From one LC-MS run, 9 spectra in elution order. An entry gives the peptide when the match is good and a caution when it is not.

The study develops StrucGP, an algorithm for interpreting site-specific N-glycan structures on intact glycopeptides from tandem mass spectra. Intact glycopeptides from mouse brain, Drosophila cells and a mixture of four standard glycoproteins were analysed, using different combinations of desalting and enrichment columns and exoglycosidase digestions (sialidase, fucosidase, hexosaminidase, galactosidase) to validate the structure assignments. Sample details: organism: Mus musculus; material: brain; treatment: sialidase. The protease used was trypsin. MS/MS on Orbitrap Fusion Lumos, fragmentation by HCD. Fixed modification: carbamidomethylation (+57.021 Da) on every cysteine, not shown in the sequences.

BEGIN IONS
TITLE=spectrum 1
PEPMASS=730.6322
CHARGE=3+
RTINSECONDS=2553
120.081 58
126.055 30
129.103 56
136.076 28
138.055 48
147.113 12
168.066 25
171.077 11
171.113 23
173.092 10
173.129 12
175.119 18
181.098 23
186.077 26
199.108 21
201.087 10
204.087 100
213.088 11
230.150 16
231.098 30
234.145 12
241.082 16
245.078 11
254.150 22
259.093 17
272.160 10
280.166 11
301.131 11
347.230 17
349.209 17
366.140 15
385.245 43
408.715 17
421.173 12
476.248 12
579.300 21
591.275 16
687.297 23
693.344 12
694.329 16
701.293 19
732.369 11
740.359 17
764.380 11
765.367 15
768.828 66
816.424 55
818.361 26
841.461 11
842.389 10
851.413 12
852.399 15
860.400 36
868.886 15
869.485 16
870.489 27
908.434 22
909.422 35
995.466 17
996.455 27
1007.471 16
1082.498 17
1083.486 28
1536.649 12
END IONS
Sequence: EEPTVYS(ph)DDEEPKDETAR, probability 90%
Precursor mass error: +2.8 ppm; Matched intensity: 24%; Organism: Mus musculus; Order not fixed by the main ion series: P3-E11, P12-K13, E15-A17
Annotated peaks: y(13)-H3PO4++ at 768.83; y(7) at 816.42; a(2) at 231.10; immonium Y at 136.08; y(14)-H3PO4++ at 818.36; y(12)-H3PO4++ at 687.30; y(1) at 175.12; b(2) at 259.09; y(7)++ at 408.72; b(2)-H2O at 241.08; y(5) at 591.28; y(15)-H3PO4++ at 868.89; y(13)-H3PO4 at 1536.65; y(4) at 476.25

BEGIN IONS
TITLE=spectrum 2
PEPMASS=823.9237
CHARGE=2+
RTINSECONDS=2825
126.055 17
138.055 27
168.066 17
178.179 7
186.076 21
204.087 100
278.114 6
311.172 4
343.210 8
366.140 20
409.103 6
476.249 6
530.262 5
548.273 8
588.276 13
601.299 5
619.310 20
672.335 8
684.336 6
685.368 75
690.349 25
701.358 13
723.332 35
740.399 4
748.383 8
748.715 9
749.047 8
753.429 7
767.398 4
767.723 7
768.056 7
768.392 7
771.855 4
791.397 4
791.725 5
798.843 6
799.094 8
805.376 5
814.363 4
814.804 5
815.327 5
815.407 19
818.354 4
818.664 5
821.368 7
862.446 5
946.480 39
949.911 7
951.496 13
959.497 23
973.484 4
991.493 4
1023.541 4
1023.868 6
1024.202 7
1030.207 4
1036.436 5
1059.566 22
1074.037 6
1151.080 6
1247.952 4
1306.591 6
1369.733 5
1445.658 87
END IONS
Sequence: YNPNVLPVQ(deam)CTGKR, probability 50%
Annotated peaks: y(12)++ at 685.37; y(8) at 946.48; y(9) at 1059.57; parent-NH3++ at 815.41; b(6) at 701.36; b(5) at 588.28; y(3)-NH3 at 343.21; b(2) at 278.11; b(6)-NH3 at 684.34; y(12) at 1369.73; int(PNV) at 311.17

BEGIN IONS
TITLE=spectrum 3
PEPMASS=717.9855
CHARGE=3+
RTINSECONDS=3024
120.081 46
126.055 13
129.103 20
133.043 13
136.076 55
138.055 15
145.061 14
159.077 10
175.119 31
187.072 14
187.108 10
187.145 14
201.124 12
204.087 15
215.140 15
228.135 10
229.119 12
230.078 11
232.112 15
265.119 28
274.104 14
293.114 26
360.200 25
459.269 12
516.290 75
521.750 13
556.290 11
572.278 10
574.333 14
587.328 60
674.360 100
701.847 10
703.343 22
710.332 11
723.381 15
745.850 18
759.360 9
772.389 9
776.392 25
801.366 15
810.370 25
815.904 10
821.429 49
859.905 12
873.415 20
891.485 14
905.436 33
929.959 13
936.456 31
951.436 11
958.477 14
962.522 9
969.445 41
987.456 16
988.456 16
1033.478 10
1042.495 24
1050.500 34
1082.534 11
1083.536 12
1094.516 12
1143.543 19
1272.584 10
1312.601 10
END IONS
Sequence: SGQ(deam)CVQ(deam)AFETHESDVNSVR, probability 90%; else SGQCVQ(deam)AFETHESDVNSVR at M+1, probability 5%
Precursor mass error: +8.0 ppm; Matched intensity: 27%; Organism: Mus musculus; Order not fixed by the main ion series: S1-G2, S13-D14, V15-V18
Annotated peaks (top candidate): immonium F at 120.08; y(8) at 905.44; y(1) at 175.12; y(7) at 776.39; y(14)++ at 810.37; y(9) at 1042.50; y(10) at 1143.54; y(13)++ at 745.85; y(14)-H2O++ at 801.37; y(5) at 574.33; b(2) at 145.06; b(3) at 274.10; immonium C(cam) at 133.04; y(9)++ at 521.75; y(15)++ at 859.91; y(12)++ at 710.33; y(11) at 1272.58; y(10)++ at 572.28; y(7)-NH3 at 759.36

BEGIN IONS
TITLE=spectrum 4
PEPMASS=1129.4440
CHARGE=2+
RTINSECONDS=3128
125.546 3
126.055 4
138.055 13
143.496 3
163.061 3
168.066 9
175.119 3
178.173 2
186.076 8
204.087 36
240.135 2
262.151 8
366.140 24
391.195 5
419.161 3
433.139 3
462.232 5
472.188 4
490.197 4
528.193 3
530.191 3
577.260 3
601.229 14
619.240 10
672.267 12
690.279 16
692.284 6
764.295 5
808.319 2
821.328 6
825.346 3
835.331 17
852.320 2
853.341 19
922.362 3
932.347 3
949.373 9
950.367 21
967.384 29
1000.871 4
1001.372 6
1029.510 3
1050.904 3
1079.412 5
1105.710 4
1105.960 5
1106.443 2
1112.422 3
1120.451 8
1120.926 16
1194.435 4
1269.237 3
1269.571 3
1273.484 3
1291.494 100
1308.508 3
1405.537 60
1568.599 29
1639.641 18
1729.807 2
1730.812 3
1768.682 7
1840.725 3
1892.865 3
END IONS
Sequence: unknown

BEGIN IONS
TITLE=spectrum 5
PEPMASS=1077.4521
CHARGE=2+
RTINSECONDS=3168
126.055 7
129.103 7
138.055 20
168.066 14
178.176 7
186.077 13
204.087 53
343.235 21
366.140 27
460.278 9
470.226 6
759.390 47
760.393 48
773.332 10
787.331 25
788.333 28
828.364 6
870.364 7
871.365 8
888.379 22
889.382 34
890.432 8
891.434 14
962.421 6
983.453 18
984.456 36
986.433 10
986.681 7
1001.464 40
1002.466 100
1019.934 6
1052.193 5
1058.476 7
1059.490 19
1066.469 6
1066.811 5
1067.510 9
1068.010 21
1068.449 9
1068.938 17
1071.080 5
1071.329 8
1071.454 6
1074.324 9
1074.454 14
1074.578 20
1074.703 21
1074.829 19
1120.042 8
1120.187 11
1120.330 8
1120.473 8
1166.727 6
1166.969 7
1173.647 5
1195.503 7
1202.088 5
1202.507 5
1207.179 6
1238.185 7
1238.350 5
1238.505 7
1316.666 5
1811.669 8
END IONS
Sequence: DDDDDFDEEETEEKVPVK, probability 55%
Annotated peaks: y(3) at 343.24; parent-NH3++ at 1068.94; parent-H2O++ at 1068.45; b(15) at 1811.67; y(1)-H2O at 129.10; y(16)++ at 962.42; y(17)++ at 1019.93; y(11) at 1316.67

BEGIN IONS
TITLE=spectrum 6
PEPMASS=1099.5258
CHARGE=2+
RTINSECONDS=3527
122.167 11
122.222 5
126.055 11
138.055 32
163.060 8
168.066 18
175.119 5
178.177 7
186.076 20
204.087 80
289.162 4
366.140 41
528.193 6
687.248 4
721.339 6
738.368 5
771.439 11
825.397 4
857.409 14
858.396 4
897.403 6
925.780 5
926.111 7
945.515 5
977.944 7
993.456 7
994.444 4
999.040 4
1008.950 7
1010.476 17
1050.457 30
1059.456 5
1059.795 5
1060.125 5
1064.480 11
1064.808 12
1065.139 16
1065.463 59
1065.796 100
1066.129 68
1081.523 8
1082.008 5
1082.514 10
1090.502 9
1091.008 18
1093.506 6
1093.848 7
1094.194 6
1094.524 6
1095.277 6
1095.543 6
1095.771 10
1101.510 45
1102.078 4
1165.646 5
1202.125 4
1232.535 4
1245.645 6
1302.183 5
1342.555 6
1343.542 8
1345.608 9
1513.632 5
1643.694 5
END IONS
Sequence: VLTLESNVDSTSSSSCQ(deam)INR, probability 20%; else VLTLESNVDSTSSSSCQINR at M+1, probability 5%; else FLDLIEMLDENERYQNR, probability 5%
Annotated peaks (top candidate): parent-NH3++ at 1091.01; parent-H2O++ at 1090.50; y(18)++ at 993.46; y(12) at 1342.56; y(1) at 175.12; y(2) at 289.16

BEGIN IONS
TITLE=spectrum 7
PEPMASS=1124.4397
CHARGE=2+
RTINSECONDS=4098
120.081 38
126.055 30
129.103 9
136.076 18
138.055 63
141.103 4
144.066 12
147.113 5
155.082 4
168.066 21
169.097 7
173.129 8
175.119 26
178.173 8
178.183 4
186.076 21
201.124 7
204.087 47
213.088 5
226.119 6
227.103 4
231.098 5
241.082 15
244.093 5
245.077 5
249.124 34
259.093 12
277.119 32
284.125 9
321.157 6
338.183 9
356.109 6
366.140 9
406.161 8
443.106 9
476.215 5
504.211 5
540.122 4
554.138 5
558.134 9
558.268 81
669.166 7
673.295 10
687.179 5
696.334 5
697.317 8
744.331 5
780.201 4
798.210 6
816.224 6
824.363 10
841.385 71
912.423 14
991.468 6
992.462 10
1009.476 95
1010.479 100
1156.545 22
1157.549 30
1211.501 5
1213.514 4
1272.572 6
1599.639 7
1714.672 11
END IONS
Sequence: FEEED(-h2o)DDDDFPAPADGYYR, probability 20%; else FEEEDDD(-h2o)DDFPAPADGYYR, probability 15%; else FEEEDD(-h2o)DDDFPAPADGYYR, probability 15%; else FEEEDDDD(-h2o)DFPAPADGYYR, probability 15%
Annotated peaks (top candidate): y(9) iso1 at 1010.48; y(9) at 1009.48; y(4) at 558.27; y(7) at 841.39; immonium F at 120.08; a(2) at 249.12; b(2) at 277.12; y(10) iso1 at 1157.55; y(1) at 175.12; y(10) at 1156.55; immonium Y at 136.08; int(EE-H2O) at 241.08; y(8) at 912.42; int(EE) at 259.09; y(7)-NH3 at 824.36; y(5) at 673.30; int(D(-h2o)DDD) at 443.11; y(2) at 338.18; int(PAD) at 284.13; b(3) at 406.16; y(14)-NH3 at 1599.64; int(PA) at 169.10; y(2)-NH3 at 321.16; int(EED(-h2o)) at 356.11; y(9)-H2O at 991.47; y(6) at 744.33; int(EE-CO) at 231.10; int(ADG) at 244.09; int(PADGY) at 504.21; int(PA-CO) at 141.10

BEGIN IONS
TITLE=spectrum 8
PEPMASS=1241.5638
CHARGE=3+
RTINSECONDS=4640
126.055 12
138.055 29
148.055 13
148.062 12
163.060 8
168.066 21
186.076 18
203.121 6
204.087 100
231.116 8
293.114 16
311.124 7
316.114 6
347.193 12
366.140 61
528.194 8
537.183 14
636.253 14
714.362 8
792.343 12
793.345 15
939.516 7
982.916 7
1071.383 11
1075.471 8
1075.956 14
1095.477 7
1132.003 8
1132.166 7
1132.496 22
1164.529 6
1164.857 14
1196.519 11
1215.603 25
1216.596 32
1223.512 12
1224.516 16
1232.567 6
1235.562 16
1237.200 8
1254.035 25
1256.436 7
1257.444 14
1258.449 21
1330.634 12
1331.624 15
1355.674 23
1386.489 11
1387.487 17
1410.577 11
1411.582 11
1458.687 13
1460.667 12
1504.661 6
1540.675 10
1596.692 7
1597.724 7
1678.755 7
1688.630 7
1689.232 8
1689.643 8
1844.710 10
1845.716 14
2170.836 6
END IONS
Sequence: MVVGGAQAGDSGTYHCTAAEWIQ(deam)DPDGSWVQVAEK at M+1, probability 55%
Annotated peaks: y(11) iso1 at 1216.60; y(11) at 1215.60; b(24)++ at 1254.04; b(22)++ iso1 at 1132.50; y(33)+++ iso1 at 1164.86; y(3) at 347.19; y(12) at 1330.63; b(23)++ at 1196.52; b(8) at 714.36; b(22)++ at 1132.00; b(2) at 231.12; a(2) at 203.12; y(27)++ at 1504.66; y(33)+++ at 1164.53

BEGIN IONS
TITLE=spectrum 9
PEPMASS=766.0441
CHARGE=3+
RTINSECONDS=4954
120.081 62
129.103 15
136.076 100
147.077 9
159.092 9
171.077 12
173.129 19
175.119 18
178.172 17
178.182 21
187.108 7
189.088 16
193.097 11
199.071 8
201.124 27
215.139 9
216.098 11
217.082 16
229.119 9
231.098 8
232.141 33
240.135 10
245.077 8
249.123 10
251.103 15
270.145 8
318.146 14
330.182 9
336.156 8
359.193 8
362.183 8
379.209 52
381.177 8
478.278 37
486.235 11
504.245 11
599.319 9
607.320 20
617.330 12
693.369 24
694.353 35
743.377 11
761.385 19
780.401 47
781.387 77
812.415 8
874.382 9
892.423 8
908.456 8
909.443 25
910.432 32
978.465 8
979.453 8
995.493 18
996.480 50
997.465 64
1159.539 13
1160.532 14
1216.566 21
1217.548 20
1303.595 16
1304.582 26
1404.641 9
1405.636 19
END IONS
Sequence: LSFTSVGSITSGYSQSSQ(deam)VFGR, probability 98%
Precursor mass error: +3.7 ppm; Matched intensity: 64%; Order not fixed by the main ion series: L1-S2, F3-I9
Annotated peaks: immonium Y at 136.08; y(7) at 781.39; immonium F at 120.08; y(3) at 379.21; y(9) at 996.48; y(4) at 478.28; y(6) at 694.35; y(2) at 232.14; b(2) at 201.12; y(8) at 909.44; y(11) at 1216.57; y(5) at 607.32; a(2) at 173.13; b(8)-H2O at 761.39; y(1) at 175.12; int(SQ(deam)) at 217.08; int(TS) at 189.09; y(12) at 1303.60; int(YS) at 251.10; int(SFT-H2O) at 318.15; y(10) at 1159.54; int(TS-H2O) at 171.08; b(6)-H2O at 617.33; int(SQ) at 216.10; int(FT) at 249.12; int(Q(deam)V) at 229.12; y(13) at 1404.64; int(IT) at 215.14; b(3)-H2O at 330.18; y(9)-H2O at 978.47; int(SFT) at 336.16; int(SQ(deam)-H2O) at 199.07; int(GSIT) at 359.19; y(9)-NH3 at 979.45; y(3)-NH3 at 362.18; y(8)-NH3 at 892.42; int(SV) at 187.11